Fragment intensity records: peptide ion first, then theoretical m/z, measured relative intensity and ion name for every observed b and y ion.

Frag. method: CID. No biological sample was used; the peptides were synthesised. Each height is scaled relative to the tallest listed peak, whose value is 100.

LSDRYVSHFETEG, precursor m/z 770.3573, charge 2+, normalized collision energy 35
306.130	4	y3
360.153	2	y6++
435.172	2	y4
472.251	4	b4
479.741	16	b8++
553.275	32	b9++
582.241	7	y5
612.786	12	y10++
617.796	99	b10++
635.315	6	b5
668.320	61	b11++
670.299	7	y11++
713.815	6	y12++
719.299	31	y6
732.841	100	b12++
734.383	53	b6
806.332	21	y7
821.415	19	b7
905.400	3	y8
958.474	49	b8
1068.463	1	y9
1105.542	27	b9
1234.585	11	b10

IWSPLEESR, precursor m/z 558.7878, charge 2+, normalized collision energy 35
262.151	3	y2
300.171	40	b2
317.164	2	y5++
365.690	2	y6++
387.203	18	b3
391.194	2	y3
409.206	10	y7++
502.246	5	y8++
520.236	5	y4
633.320	2	y5
726.382	1	b6
730.373	41	y6
817.405	100	y7
855.425	2	b7
1003.484	3	y8

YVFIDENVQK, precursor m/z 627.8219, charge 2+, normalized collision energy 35
263.139	23	b2
275.171	3	y2
374.240	3	y3
410.207	17	b3
423.222	1	y7++
488.283	6	y4
496.756	28	y8++
523.292	11	b4
546.290	4	y9++
617.325	6	y5
638.318	3	b5
732.352	43	y6
767.361	4	b6
845.436	29	y7
881.404	2	b7
980.472	7	b8
992.505	100	y8
1091.573	3	y9
1108.531	9	b9

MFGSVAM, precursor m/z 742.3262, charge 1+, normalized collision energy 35
279.116	7	b2
320.164	3	y3
336.138	15	b3
407.196	6	y4
423.170	16	b4
464.217	13	y5
522.238	100	b5
593.275	79	b6
611.286	10	y6

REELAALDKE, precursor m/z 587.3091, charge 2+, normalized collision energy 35
276.155	17	y2
286.151	2	b2
300.161	2	b5++
391.182	13	y3
392.222	4	b7++
415.194	12	b3
449.735	2	b8++
504.266	21	y4
509.259	2	y9++
513.783	56	b9++
528.278	12	b4
575.304	10	y5
599.315	18	b5
646.341	5	y6
670.352	43	b6
759.425	6	y7
783.436	71	b7
888.467	1	y8
898.463	100	b8
1017.510	1	y9
1026.558	13	b9

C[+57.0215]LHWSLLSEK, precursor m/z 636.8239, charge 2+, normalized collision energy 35
274.122	3	b2
276.155	2	y2
363.187	11	y3
411.181	20	b3
476.271	6	y4
500.267	100	y8++
556.809	3	y9++
589.356	6	y5
597.260	8	b4
676.388	28	y6
684.292	3	b5
797.376	5	b6
862.467	51	y7
910.460	12	b7
997.492	4	b8
999.526	31	y8
1126.535	4	b9

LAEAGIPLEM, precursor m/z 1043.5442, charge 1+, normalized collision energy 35
442.230	4	b5
489.238	100	y4
555.314	34	b6
602.322	3	y5
652.366	3	b7
659.343	3	y6
730.380	5	y7
765.451	12	b8
859.423	6	y8
894.493	34	b9

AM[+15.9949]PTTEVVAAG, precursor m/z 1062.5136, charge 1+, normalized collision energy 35
646.341	2	y7
647.271	6	b6
746.339	10	b7
844.441	6	y9
845.407	30	b8
916.444	41	b9
987.482	100	b10

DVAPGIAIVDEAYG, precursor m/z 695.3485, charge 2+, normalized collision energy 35
215.103	8	b2
239.103	10	y2
286.140	22	b3
310.140	4	y3
383.193	7	b4
439.182	4	y4
440.214	5	b5
553.298	62	b6
554.209	51	y5
624.335	49	b7
653.278	94	y6
737.419	87	b8
766.362	46	y7
836.488	48	b9
837.399	100	y8
950.483	4	y9
951.515	5	b10
1007.504	2	y10
1080.557	5	b11
1104.557	67	y11
1151.594	44	b12
1175.594	1	y12

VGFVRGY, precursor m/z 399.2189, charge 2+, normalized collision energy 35
157.097	35	b2
182.081	7	y1
239.103	6	y2
247.640	2	y4++
304.166	22	b3
321.174	76	y5++
349.685	4	y6++
395.204	10	y3
403.234	2	b4
494.272	61	y4
559.335	8	b5
616.357	7	b6
641.341	100	y5
698.362	88	y6